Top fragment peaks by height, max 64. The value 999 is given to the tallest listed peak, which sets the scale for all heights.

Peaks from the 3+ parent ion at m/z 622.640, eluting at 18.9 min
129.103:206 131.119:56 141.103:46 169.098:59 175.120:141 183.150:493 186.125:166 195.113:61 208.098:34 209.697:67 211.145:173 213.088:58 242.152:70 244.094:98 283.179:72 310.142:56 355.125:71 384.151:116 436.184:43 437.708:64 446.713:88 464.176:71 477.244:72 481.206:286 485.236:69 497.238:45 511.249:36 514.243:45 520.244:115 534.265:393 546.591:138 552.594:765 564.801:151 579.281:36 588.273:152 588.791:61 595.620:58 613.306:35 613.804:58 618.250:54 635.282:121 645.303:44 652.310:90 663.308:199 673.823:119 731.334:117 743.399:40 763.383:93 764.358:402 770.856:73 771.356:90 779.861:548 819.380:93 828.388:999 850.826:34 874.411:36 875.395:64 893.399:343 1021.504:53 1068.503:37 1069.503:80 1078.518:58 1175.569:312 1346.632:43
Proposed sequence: PLPPDGNPGKETEGGSGTR (confidence 99%)
Modifications: none | Chemical formula: C77H124N24O30 | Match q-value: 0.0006 | Source protein: Hemopexin (HPX, A0A452SJY2) | Position in protein: 25-43 | Measured neutral mass: 1864.898 Da | Order taken from the database: P1-L2, G6-N7, G15-T18
Peak identities: 175.120 y_1; 183.150 a_2; 186.125 int GK; 195.113 int PP; 211.145 b_2; 213.088 int PD; 244.094 int EGG; 283.179 int PGK; 310.142 int PPD; 384.151 int PDGN; 477.244 y_5; 481.206 int PPDGN; 511.249 y_10^2; 520.244 y_16^3; 534.265 y_6; 552.594 y_17^3; 579.281 y_12-18^2; 663.308 y_7; 673.823 y_14^2; 731.334 y_15^2; 764.358 y_8; 770.856 y_16-18^2; 771.356 y_16-18^2 iso1; 779.861 y_16^2; 819.380 y_17-18^2; 828.388 y_17^2; 875.395 y_9-18; 893.399 y_9; 1021.504 y_10; 1078.518 y_11; 1175.569 y_12; 1346.632 y_14

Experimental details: The specimen is from Ursus arctos arctos. Conditions of this sample: material: blood plasma (EDTA); extract: 50K MWCO filter permeate. The proteins had been digested by trypsin. Setup: Q Exactive HF, HCD.